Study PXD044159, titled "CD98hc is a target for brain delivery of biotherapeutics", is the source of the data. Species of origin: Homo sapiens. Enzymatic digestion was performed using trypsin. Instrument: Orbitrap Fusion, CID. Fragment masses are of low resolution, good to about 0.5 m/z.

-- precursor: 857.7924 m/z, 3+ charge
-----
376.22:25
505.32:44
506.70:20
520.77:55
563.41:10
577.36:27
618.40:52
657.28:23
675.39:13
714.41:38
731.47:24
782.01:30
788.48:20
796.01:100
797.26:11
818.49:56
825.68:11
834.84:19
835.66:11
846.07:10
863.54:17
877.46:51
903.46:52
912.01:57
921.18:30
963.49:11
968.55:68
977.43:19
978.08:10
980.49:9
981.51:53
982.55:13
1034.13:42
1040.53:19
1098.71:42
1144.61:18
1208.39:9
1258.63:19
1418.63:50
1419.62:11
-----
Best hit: [TMT6plex]-GQFLIDHIC[Carbamidomethyl]NYYSLLEK[TMT6plex]
Reliability: 0.99
Modifications: a TMT 6/10/11-plex tag on the N-terminus, carbamidomethylation on C9 and a TMT 6/10/11-plex tag on K17 | Theoretical neutral mass: 2570.3609 Da | Precursor mass error: -2.1 ppm | Share of listed intensity explained: 88% | Cleavages seen: 13 of 16 | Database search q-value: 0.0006 | Source protein: FERM domain-containing protein 3 (FRMD3, A2A2Y4) | Residues: 54-70 | Stretches of unproven order: G1-L4
Annotated peaks: 376.22 [y1 +K[TMT6plex]], 505.32 [y2 +E], 618.40 [y3 +L], 731.47 [y4 +L], 818.49 [y5 +S], 981.51 [y6 +Y], 1144.61 [y7 +Y], 1258.63 [y8 +N], 1418.63 [y9 +C[Carbamidomethyl]], 834.84 [y11++ +HI], 675.39 [b4], 788.48 [b5 +I], 903.46 [b6 +D], 1040.53 [b7 +H], 520.77 [b7++], 577.36 [b8++ +I], 714.41 [b10++ +C[Carbamidomethyl]N], 796.01 [b11++ +Y], 877.46 [b12++ +Y], 921.18 [b13++ +S], 977.43 [b14++ +L], 1034.13 [b15++ +L], 1098.71 [b16++ +E], 963.49 [y6-H2O], 912.01 [b13-H2O++], 968.55 [b14-H2O++], 657.28 [b9++ or b4-H2O], 982.55 [y6 isotope], 1419.62 [y9 isotope]